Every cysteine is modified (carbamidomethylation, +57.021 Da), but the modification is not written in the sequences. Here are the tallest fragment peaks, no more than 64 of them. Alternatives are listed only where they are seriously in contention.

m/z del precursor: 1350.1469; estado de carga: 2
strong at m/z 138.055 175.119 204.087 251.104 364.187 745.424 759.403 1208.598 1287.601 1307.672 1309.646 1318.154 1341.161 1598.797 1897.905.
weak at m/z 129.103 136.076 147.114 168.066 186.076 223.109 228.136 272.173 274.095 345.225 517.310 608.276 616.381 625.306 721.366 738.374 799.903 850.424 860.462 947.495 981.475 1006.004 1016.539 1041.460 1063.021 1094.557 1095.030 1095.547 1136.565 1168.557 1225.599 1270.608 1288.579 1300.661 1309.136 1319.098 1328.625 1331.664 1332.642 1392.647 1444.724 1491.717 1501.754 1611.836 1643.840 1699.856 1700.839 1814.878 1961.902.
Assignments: y1 +R (175.12), y3 +GL (345.23), y5 +TA (517.31), y6 +V (616.38), y7 +E (745.42), y8 +D (860.46), y9 +S (947.50), y10 +F (1094.56), y11 +N (1208.60), y12 +V (1307.67), y13 +H (1444.72), y14 +G (1501.75), y15 +P (1598.80), y15²⁺ (799.90), y16 +T (1699.86), y16²⁺ (850.42), y17 +D (1814.88), y18 +M[Oxidation] (1961.90), y18²⁺ (981.48), y20²⁺ +NI (1095.03), y21²⁺ +F (1168.56), b2 +SY (251.10), b3 +L (364.19), b5 +FN (625.31), b6 +I (738.37), b12 (1392.65), b13 +V (1491.72), y18-CH4SO (1897.91), y20-CH4SO²⁺ (1063.02), y21-CH4SO²⁺ (1136.57), b5-NH3 (608.28), b6-NH3 (721.37), a2 (223.11), prec-CH4SO²⁺ (1318.15), prec-H2O²⁺ (1341.16), internal NI (228.14), immonium Y (136.08)
Best match: SYLFNIM[Oxidation]DTPGHVNFSDEVTAGLR, 0.99
PTMs: oxidation on M7; Molecular formula: C119H179N31O39S; Mass error: +3.5 ppm; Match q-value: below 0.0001; Organism: Homo sapiens; Measured neutral mass: 2698.279 Da; Stretches of unproven order: S1-Y2, T20-A21, G22-L23

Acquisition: Material from Homo sapiens was analysed. Conditions of this sample: material: integrin adhesion complexes from keratinocytes; time: 72 h culture; extract: DTBP-crosslinked integrin adhesion complex isolation, in-gel trypsin digestion. The digest was prepared with trypsin. Run on Q Exactive HF.